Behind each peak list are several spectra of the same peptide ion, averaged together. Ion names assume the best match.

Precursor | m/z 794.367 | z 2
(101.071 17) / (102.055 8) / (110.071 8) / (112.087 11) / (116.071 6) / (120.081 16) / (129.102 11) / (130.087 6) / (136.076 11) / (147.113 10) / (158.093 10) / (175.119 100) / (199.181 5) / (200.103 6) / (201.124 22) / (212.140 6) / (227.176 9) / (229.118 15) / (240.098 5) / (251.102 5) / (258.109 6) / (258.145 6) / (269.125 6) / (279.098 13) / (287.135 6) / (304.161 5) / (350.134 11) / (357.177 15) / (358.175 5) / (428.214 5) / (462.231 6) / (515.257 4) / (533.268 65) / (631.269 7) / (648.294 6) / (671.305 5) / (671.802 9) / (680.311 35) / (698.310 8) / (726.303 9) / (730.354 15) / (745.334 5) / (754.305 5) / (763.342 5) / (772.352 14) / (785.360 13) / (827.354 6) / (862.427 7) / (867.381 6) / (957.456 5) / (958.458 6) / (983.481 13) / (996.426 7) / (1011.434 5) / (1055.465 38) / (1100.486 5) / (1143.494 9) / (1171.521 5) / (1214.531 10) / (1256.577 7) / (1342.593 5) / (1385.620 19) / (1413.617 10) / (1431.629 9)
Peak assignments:
* 175.12 = y_1 +R
* 304.16 = y_2 +E
* 462.23 = y_4 +SA
* 533.27 = y_5 +A
* 648.29 = y_6 +D
* 862.43 = y_8 +LT
* 680.31 = y_12^2
* 229.12 = b_2 +VE
* 357.18 = b_3 +Q
* 428.21 = b_4 +A
* 726.30 = b_6 +FE(na)
* 1055.47 = b_9 +LTD
* 1413.62 = b_13
* 158.09 = y_1-NH3
* 287.14 = y_2-NH3
* 358.18 = y_3-NH3
* 515.26 = y_5-H2O
* 631.27 = y_6-NH3
* 996.43 = y_9-NH3
* 1143.49 = y_10-NH3
* 1214.53 = y_11-NH3
* 1342.59 = y_12-NH3
* 671.31 = y_12-H2O^2
* 671.80 = y_12-NH3^2
* 201.12 = a_2
* 698.31 = a_6
* 1385.62 = a_13
* 785.36 = prec-H2O^2
* 200.10 = int. QA
* 240.10 = int. EQ-H2O
* 258.11 = int. EQ
* 101.07 = imm(Q)
* 102.06 = imm(E)
* 112.09 = imm(R-NH3)
* 120.08 = imm(F)
Interpretation: VEQAFELTDASAER with a sodium ion in place of a proton (+21.982 Da) (unlocalised)
Conf.: high, 99%
Protein match: Aconitate hydratase B (acnB, P36683)
Residues: 589-602
Organism: Escherichia coli

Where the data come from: The sample was taken from Escherichia coli. Which fragmentation method? HCD.